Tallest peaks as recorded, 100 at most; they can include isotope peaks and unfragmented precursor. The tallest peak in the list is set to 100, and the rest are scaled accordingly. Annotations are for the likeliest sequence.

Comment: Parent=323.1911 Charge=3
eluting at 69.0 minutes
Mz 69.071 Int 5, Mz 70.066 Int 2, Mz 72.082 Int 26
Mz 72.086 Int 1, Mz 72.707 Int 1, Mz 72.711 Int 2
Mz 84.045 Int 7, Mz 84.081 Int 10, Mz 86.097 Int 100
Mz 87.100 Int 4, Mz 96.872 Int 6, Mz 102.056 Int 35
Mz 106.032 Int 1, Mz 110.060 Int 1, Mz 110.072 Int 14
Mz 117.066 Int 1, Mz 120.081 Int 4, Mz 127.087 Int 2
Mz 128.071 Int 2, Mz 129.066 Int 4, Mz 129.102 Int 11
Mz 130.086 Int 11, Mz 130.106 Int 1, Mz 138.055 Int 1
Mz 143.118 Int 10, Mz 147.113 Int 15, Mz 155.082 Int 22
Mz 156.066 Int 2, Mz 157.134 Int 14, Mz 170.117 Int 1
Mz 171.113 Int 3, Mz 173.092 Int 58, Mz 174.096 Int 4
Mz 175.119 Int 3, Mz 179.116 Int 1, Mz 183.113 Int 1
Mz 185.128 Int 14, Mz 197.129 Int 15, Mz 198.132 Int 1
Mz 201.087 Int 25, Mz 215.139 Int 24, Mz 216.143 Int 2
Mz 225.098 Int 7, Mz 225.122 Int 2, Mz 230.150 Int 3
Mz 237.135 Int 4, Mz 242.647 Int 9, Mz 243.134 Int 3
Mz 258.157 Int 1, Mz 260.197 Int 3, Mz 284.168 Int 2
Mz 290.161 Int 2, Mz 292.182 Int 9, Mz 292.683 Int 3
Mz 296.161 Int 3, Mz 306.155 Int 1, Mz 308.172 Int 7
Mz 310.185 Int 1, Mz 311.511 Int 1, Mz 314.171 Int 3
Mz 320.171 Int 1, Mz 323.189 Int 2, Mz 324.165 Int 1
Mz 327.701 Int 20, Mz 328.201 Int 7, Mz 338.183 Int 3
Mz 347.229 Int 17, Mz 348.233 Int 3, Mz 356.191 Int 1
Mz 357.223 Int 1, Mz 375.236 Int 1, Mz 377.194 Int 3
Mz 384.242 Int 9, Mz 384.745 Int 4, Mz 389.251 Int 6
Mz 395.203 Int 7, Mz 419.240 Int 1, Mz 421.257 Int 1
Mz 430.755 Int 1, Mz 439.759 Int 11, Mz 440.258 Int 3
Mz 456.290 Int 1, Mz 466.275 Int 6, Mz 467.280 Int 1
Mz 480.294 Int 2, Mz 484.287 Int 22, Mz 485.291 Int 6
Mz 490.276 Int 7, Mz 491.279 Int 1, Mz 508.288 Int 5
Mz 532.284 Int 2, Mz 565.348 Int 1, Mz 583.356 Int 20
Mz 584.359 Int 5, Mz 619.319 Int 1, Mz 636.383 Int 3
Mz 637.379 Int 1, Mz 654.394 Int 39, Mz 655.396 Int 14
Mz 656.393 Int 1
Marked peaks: y1 147.113, y2 260.197, y3 347.229, y4 484.287, y4²⁺ 242.647, y5 583.356, y5²⁺ 292.182, y6 654.394, y6²⁺ 327.701, y7²⁺ 384.242, b2 201.087, b3 314.171, y1-H2O 129.102, y1-NH3 130.086, y4-H2O 466.275, y5-H2O 565.348, y6-H2O 636.383, y7-H2O²⁺ 375.236, y8-H2O²⁺ 439.759, b3-H2O 296.161, a2 173.092, p³⁺ 323.189, int AV-CO 143.118, int IA-CO 157.134, int AV 171.113, int IA 185.128, int EI-CO 215.139, int HS 225.098, int EI-H2O 225.122, int VH 237.135, int EI 243.134, int VHS-H2O 306.155, int AVH 308.172, int HSL-H2O 320.171, int VHS 324.165, int HSL 338.183, int AVHS 395.203, int IAVH 421.257, imm(V) 72.082, imm(E-H2O) 84.045, imm(K-NH3) 84.081, imm(L/I) 86.097, imm(E) 102.056, imm(H) 110.072, imm(L/I) M+1 87.100, y1-H2O M+1 130.106, a2 M+1 174.096, int EI-CO M+1 216.143, y5²⁺ M+1 292.683, y6²⁺ M+1 328.201, y3 M+1 348.233, y7²⁺ M+1 384.745, y8-H2O²⁺ M+1 440.258, y4-H2O M+1 467.280, y4 M+1 485.291, y5 M+1 584.359, y6 M+1 655.396
Potential peptides:
1) AEIAVHSLK | high
Elemental formula: C43H74N12O13; Explained intensity: 84%; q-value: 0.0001

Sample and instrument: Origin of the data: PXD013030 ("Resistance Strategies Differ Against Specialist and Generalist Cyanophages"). The digestion used trypsin. Mass spectrometer: Q Exactive. Fragmentation method: HCD.